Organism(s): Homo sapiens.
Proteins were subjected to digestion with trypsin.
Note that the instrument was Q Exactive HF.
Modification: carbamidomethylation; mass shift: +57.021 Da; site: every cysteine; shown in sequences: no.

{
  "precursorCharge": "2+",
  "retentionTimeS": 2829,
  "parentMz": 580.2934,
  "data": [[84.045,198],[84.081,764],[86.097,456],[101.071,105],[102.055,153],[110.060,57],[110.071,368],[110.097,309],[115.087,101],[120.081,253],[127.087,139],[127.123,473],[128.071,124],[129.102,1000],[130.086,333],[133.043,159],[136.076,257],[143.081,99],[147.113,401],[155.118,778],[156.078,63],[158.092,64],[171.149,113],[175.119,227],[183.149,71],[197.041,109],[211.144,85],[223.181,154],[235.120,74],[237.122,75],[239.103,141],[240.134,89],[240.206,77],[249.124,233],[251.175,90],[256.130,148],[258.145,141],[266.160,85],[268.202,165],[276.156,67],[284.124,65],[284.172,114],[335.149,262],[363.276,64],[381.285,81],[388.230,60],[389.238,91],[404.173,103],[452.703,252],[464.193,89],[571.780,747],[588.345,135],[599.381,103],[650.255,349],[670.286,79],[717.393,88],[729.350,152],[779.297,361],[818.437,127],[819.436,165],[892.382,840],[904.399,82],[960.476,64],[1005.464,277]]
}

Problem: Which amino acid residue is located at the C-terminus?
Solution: R, arginine.

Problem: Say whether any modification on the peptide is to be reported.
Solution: Yes, it bears an acetaldehyde adduct on the N-terminus.

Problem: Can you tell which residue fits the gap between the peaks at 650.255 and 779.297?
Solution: Gap: 129.042 | Match: glutamate (E) | Residue mass: 129.043

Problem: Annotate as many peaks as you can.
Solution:
* 84.05 = imm. E-H2O
* 84.08 = imm. K-NH3
* 86.10 = imm. L/I
* 102.06 = imm. E
* 127.12 = a1
* 133.04 = imm. C(cam)
* 155.12 = b1
* 158.09 = y1-NH3
* 175.12 = y1
* 240.21 = a2
* 251.18 = b2-NH3
* 268.20 = b2
* 335.15 = y2
* 363.28 = b3-H2O
* 381.29 = b3
* 464.19 = y3
* 571.78 = p-NH3^2+
* 650.26 = y5
* 779.30 = y6
* 892.38 = y7
* 1005.46 = y8

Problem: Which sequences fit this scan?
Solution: [Delta:H(2)C(2)]-KLLEGEECR
Certainty: strong

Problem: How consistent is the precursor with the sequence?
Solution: The expected m/z is 580.2924, making the error +1.7 ppm.

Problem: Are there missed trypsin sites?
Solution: 1, after K1.

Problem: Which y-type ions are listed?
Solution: y1, y2, y3, y5, y6, y7 and y8.